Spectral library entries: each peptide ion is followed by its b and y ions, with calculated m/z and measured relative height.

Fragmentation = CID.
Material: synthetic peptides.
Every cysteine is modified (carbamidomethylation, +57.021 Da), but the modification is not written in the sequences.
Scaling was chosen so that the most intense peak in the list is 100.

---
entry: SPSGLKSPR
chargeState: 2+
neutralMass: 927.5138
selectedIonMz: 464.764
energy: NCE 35
mass_to_charge: [841.489, 754.409, 744.436, 657.404, 657.357, 600.383, 570.325, 487.299, 442.230, 421.248, 377.708, 372.722, 359.204, 329.206, 329.182, 329.146, 300.695, 285.666, 272.172, 272.124, 244.153, 185.092, 175.119]
int: [1, 8, 28, 54, 54, 26, 42, 44, 90, 54, 14, 100, 36, 27, 27, 27, 17, 3, 22, 22, 6, 9, 14]
ion: ["y8+", "b8+", "y7+", "y6+", "b7+", "y5+", "b6+", "y4+", "b5+", "y8++", "b8++", "y7++", "y3+", "y6++", "b7++", "b4+", "y5++", "b6++", "y2+", "b3+", "y4++", "b2+", "y1+"]

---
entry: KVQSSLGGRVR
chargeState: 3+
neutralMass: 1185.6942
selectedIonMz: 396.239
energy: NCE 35
mass_to_charge: [831.480, 757.420, 744.448, 700.399, 657.415, 643.377, 544.331, 530.293, 529.807, 506.799, 487.310, 480.273, 457.264, 443.261, 430.288, 416.243, 379.214, 372.727, 356.229, 329.211, 322.192, 274.187, 272.669, 244.159, 228.171, 222.134, 178.618, 175.119]
int: [1, 1, 1, 1, 1, 1, 3, 64, 100, 3, 2, 85, 3, 1, 3, 23, 4, 4, 2, 3, 1, 2, 2, 1, 3, 1, 1, 6]
ion: ["y8+", "b8+", "y7+", "b7+", "y6+", "b6+", "y5+", "b5+", "y10++", "b10++", "y4+", "y9++", "b9++", "b4+", "y3+", "y8++", "b8++", "y7++", "b3+", "y6++", "b6++", "y2+", "y5++", "y4++", "b2+", "b4++", "b3++", "y1+"]

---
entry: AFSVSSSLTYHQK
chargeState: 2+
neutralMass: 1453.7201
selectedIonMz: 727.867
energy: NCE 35
mass_to_charge: [1383.690, 1308.622, 1236.622, 1180.563, 1149.590, 1050.521, 1043.504, 963.489, 880.441, 876.457, 789.425, 779.393, 676.341, 666.309, 654.815, 618.815, 579.277, 575.299, 575.294, 525.764, 492.245, 482.248, 438.732, 412.230, 405.213, 395.216, 306.145, 275.171, 219.113]
int: [1, 10, 20, 29, 12, 100, 2, 54, 4, 42, 28, 3, 48, 2, 1, 42, 3, 55, 55, 13, 5, 2, 1, 22, 3, 2, 12, 9, 4]
ion: ["y12+", "b12+", "y11+", "b11+", "y10+", "y9+", "b10+", "y8+", "b9+", "y7+", "y6+", "b8+", "y5+", "b7+", "b12++", "y11++", "b6+", "y10++", "y4+", "y9++", "b5+", "y8++", "y7++", "y3+", "b4+", "y6++", "b3+", "y2+", "b2+"]